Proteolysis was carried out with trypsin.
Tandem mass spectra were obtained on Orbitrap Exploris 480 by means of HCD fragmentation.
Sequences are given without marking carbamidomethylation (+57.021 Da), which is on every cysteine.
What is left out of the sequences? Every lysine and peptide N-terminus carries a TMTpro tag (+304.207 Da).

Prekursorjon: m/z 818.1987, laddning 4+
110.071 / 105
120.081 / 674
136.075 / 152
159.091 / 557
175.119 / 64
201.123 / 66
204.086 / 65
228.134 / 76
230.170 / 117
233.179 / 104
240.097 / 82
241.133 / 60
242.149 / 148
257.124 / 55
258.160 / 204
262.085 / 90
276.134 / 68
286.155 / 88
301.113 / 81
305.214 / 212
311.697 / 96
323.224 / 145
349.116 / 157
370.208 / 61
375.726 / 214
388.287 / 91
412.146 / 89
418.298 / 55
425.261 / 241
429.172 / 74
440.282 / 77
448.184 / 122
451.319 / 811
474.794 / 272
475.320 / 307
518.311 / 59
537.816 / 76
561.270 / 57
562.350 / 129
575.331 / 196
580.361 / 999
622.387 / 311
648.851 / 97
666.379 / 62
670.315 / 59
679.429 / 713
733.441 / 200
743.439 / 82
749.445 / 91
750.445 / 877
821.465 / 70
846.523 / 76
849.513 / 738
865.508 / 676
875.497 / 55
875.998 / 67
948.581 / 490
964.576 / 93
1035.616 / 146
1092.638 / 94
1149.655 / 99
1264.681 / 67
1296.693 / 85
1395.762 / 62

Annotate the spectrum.
  120.081 F immonium
  159.091 W immonium
  228.134 int(QV)
  242.149 int(LQ)
  257.124 int(QQ)
  258.160 int(VW-28)
  262.085 int(GGM[+15.9949])
  276.134 int(FQ)
  286.155 int(VW)
  301.113 int(QGD)
  305.214 tag ion
  349.116 int(SGGM[+15.9949])
  370.208 int(QLQ)
  429.172 int(QQGD)
  451.319 y1
  475.320 b2
  537.816 y6-18^2+
  562.350 y2-18
  580.361 y2
  622.387 b3
  679.429 y3
  750.445 b4
  849.513 b5
  865.508 y4
  948.581 b6
  964.576 y5
  1035.616 b7
  1092.638 b8
  1149.655 b9
  1264.681 y8
  1296.693 b10
  1395.762 b11

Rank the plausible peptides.
GLFQVVSGGM[+15.9949]VLQLQQGDQVWVEK
Chance of being right: 0.99

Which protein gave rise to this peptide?
Complement C1q subcomponent subunit A (C1QA, P02745), residues 196 to 219.

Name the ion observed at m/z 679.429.
Ion: y3. m/z: 679.429. Corresponds to the last 3 residues (VEK), charge 1+.

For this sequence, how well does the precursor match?
Calculated m/z 818.2017 implies an error of -3.6 ppm.

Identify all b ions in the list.
b2, b3, b4, b5, b6, b7, b8, b9, b10 and b11.